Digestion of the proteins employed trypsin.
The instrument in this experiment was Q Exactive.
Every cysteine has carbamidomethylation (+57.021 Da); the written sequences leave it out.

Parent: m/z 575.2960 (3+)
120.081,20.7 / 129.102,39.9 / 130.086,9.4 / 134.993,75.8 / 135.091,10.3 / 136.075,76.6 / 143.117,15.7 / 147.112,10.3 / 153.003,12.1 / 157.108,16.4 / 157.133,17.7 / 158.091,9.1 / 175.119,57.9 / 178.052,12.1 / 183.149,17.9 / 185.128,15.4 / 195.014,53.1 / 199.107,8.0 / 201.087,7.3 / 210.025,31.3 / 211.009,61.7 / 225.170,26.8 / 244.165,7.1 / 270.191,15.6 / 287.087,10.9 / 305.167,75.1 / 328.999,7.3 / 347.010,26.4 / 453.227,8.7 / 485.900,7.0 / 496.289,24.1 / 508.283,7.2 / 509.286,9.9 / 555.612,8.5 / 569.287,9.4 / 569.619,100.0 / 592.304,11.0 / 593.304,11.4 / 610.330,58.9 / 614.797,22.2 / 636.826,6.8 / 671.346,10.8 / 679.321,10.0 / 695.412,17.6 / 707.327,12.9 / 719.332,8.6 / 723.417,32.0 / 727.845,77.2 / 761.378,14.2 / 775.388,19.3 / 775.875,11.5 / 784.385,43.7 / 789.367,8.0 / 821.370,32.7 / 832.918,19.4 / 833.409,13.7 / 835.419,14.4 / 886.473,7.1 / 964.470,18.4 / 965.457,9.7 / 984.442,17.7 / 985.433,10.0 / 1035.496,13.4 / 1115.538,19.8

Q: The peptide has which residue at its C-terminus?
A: Arginine (R).

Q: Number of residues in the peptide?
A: Length: 13 residues.

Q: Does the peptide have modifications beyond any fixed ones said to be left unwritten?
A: None to report.

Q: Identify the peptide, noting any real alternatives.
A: RLPENLYNDRMFR (secure, 99%)

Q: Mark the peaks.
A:
imm F: 120.081
imm Y: 136.075
y1-18: 157.108
y1-17: 158.091
y1: 175.119
b2: 270.191
y4^2+: 305.167
y3: 453.227
b4: 496.289
parent-18^3+: 569.287
parent-17^3+: 569.619
y4-17: 592.304
b5-17: 593.304
b5: 610.330
y9^2+: 614.797
y10^2+: 679.321
y5-17: 707.327
y11-17^2+: 719.332
b6: 723.417
y11^2+: 727.845
b12^2+: 775.388
y12-17^2+: 775.875
y12^2+: 784.385
y6-17: 821.370
b7: 886.473
y7-17: 984.442
b9: 1115.538

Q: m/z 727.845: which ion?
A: Ion: y11^2+. m/z: 727.845. Corresponds to the last 11 residues (PENLYNDRMFR), charge 2+.

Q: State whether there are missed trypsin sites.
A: Yes; the enzyme missed 2, after R1 and R10.